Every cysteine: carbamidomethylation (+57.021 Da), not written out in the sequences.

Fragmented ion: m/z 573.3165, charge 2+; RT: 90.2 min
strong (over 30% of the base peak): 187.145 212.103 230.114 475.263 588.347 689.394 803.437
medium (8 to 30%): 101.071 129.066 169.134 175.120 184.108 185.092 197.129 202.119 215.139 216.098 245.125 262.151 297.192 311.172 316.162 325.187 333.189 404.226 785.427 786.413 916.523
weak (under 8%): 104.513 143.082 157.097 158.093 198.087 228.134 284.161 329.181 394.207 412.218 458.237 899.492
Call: GATLNTIAAASR (prob. 99%)
Molecular formula: C47H84N16O17 | Precursor mass error: -1.4 ppm | From protein: Electron transfer flavoprotein FAD-binding domain protein (etfA_2, A0ABR4RA79) | Residues: 17-28 | Order not shown by the fragments: G1-A2
Marked peaks: 175.120 [y1], 262.151 [y2], 333.189 [y3], 404.226 [y4], 475.263 [y5], 588.347 [y6], 689.394 [y7], 803.437 [y8], 916.523 [y9], 129.066 [b2], 230.114 [b3], 158.093 [y1-NH3], 245.125 [y2-NH3], 316.162 [y3-NH3], 458.237 [y5-NH3], 785.427 [y8-H2O], 786.413 [y8-NH3], 899.492 [y9-NH3], 212.103 [b3-H2O], 325.187 [b4-H2O], 101.071 [a2], 202.119 [a3], 143.082 [int(AA)], 187.145 [int(TL-CO)], 197.129 [int(TL-H2O)], 198.087 [int(NT-H2O)], 215.139 [int(TL)], 216.098 [int(NT)], 228.134 [int(LN)], 311.172 [int(TLN-H2O)], 329.181 [int(TLN)]

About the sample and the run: The sample material stems from Bordetella bronchiseptica. The sample: material: cells; medium: Stainer-Scholte medium. For digestion, trypsin was used. MS/MS acquired on Q Exactive.